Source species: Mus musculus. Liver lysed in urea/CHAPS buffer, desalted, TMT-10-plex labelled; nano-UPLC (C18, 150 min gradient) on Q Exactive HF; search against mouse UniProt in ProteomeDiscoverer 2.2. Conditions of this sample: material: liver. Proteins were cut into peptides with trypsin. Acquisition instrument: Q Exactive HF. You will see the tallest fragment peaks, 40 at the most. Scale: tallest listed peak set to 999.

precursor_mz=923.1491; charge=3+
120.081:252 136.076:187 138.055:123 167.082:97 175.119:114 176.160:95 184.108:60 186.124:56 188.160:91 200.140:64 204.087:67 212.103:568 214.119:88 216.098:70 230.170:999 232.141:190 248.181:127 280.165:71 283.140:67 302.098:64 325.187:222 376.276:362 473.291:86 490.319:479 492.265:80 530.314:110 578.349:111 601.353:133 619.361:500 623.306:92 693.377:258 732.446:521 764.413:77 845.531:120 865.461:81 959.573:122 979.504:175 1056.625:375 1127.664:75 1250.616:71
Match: YGK(+229.16)DATNVGDEGGFAPNILENK(+229.16)
Conf.: confident, 99%
Alternative assignments: -
PTMs: a TMT 6/10/11-plex tag on K3 and a TMT 6/10/11-plex tag on K22
Molecular formula: C116[13C]8H193N29[15N]2O40
Share of listed intensity explained: 84%
Cleavages seen: 14 of 21
Precursor neutral mass: 2766.425 Da
Identified fragments:
120.081 252 Imm-F
136.076 187 Imm-Y
138.055 123 ?
167.082 97 ?
175.119 114 ?
176.160 95 ?
184.108 60 internal PN-CO
186.124 56 internal NV-CO
188.160 91 ?
200.140 64 ?
204.087 67 ?
212.103 568 internal PN
214.119 88 internal NV
216.098 70 internal TN
230.170 999 intact tag
232.141 190 ?
248.181 127 ?
280.165 71 ?
283.140 67 internal APN
302.098 64 internal GDE
325.187 222 internal PNI
376.276 362 y_1
473.291 86 y_2-NH3
490.319 479 y_2
492.265 80 ?
530.314 110 internal GK(+229.16)D
578.349 111 b_3
601.353 133 y_3-H2O
619.361 500 y_3
623.306 92 ?
693.377 258 b_4
732.446 521 y_4
764.413 77 b_5
845.531 120 y_5
865.461 81 b_6
959.573 122 y_6
979.504 175 b_7
1056.625 375 y_7
1127.664 75 y_8
1250.616 71 b_10